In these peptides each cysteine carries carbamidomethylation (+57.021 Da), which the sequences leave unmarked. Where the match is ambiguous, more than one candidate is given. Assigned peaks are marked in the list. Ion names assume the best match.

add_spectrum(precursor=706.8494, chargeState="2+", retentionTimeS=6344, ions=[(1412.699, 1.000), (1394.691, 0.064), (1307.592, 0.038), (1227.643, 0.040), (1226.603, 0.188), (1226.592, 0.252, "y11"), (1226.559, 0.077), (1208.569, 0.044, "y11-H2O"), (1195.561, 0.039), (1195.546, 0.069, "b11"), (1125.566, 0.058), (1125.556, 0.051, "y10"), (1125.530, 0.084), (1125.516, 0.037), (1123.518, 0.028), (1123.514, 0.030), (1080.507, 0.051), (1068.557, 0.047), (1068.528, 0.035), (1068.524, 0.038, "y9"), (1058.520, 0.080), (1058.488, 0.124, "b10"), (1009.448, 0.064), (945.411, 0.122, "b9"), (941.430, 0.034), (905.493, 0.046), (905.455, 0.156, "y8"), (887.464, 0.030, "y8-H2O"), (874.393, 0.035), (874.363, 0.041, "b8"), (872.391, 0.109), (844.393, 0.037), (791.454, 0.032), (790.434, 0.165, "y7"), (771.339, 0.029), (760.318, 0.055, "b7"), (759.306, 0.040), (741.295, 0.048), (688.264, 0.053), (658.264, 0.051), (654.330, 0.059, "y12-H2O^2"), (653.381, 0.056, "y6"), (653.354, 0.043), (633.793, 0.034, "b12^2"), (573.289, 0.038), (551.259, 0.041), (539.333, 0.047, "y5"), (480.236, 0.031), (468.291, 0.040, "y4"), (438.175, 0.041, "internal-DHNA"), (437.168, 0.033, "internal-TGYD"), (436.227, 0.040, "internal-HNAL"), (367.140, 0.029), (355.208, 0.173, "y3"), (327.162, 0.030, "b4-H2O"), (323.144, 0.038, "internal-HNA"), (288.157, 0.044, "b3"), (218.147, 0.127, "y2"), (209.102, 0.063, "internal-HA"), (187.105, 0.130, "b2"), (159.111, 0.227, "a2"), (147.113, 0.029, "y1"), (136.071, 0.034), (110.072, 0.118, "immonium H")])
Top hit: SVTGYDHNALHAK
Certainty: very high, 99%
Modified residues: none
Chemical formula: C61H93N19O20
Mass error: -0.1 ppm
Share of listed intensity explained: 48%
Bond coverage: 11 of 12
Precursor neutral mass: 1411.684 Da
Order taken from the database: S1-V2

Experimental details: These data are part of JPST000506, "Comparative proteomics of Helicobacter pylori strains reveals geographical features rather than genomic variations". Conditions of this sample: organism: Helicobacter pylori. The digesting enzyme was trypsin.